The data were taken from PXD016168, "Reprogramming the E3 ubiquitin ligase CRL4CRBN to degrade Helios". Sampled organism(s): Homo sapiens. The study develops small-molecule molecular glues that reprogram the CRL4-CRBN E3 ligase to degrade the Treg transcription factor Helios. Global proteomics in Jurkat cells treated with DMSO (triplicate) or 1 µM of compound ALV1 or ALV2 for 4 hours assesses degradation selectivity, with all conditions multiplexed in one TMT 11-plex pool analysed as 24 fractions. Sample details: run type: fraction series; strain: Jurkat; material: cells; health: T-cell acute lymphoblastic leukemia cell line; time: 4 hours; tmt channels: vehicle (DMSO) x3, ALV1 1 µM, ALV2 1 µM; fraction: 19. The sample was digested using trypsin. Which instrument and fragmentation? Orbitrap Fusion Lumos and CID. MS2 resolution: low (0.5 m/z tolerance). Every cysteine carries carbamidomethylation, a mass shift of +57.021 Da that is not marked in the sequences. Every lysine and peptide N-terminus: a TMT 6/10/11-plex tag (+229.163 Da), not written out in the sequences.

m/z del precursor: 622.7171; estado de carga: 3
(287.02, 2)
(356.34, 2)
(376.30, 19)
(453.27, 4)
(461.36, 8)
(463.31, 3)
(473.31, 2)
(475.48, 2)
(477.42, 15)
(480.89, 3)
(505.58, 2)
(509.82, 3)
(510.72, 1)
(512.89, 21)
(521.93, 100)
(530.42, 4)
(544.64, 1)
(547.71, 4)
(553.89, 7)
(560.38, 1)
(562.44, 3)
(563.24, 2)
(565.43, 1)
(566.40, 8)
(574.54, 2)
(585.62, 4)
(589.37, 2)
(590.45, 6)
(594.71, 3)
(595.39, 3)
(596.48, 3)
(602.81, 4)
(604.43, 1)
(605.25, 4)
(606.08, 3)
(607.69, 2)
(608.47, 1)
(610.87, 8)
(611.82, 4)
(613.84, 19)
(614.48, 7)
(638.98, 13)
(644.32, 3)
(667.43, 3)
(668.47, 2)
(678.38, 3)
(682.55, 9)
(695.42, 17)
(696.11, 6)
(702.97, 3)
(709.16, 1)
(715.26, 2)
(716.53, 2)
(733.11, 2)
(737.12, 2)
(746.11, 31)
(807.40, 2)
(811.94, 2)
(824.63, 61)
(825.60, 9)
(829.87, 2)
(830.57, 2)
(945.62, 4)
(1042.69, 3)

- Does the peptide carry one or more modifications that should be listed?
  Nope.

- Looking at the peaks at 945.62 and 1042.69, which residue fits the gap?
  A difference of 97.07 is observed; it matches proline (P), residue mass 97.05.

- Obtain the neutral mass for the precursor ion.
  The value is 1865.129 Da, the product of (m/z − 1.00728) and 3.

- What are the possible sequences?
  - IISAPLPPEELTK: 0.99

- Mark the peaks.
  * 376.30 = y1
* 461.36 = b7++
* 473.31 = y6++
* 477.42 = y2
* 512.89 = y7-H2O++
* 521.93 = y7++
* 590.45 = y3
* 596.48 = b4-H2O
* 614.48 = b4
* 638.98 = b10++
* 695.42 = b11++
* 746.11 = b12++
* 824.63 = b6
* 825.60 = b6 M+1
* 945.62 = y6
* 1042.69 = y7